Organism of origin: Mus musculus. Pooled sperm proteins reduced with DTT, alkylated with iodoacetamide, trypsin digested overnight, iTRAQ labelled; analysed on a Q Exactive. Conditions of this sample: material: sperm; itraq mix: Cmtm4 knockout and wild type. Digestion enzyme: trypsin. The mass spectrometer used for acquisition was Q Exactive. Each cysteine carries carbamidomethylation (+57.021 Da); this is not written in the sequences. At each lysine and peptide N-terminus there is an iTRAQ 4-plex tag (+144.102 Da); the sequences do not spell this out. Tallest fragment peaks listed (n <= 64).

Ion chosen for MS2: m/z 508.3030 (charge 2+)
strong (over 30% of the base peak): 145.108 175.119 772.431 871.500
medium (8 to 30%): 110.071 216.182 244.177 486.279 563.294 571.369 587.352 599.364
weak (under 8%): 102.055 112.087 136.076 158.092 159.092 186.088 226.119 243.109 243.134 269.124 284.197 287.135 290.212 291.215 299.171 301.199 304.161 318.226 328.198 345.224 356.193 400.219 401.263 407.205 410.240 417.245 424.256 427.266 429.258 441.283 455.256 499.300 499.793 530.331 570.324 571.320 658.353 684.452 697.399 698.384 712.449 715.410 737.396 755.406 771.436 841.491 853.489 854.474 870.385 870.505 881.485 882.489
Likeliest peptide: VGQGLIER
Reliability: 0.99
Lower-ranked matches: -
Chemical formula: C41[13C]3H78N13[15N]O13
Theoretical neutral mass: 1014.5944 Da
Backbone bonds with an ion: 7 of 7
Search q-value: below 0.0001
From protein: Trafficking protein particle complex subunit 6B (Trappc6b, Q9D289)
Position in protein: 43-50
Precursor neutral mass: 1014.591 Da
Order not shown by the fragments: none
Peak identities:
mz,ion
175.119,y(1)
304.161,y(2)
417.245,y(3)
530.331,y(4)
587.352,y(5)
715.410,y(6)
772.431,y(7)
244.177,b(1)
301.199,b(2)
429.258,b(3)
486.279,b(4)
599.364,b(5)
712.449,b(6)
841.491,b(7)
158.092,y(1)-NH3
287.135,y(2)-NH3
400.219,y(3)-NH3
570.324,y(5)-NH3
697.399,y(6)-H2O
698.384,y(6)-NH3
755.406,y(7)-NH3
216.182,a(1)
401.263,a(3)
571.369,a(5)
684.452,a(6)
499.300,prec-H2O²⁺
499.793,prec-NH3²⁺
186.088,internal GQ
243.109,internal GQG
243.134,internal IE
284.197,internal GLI
299.171,internal QGL
356.193,internal GQGL
102.055,immonium E
112.087,immonium R-NH3
145.108,intact tag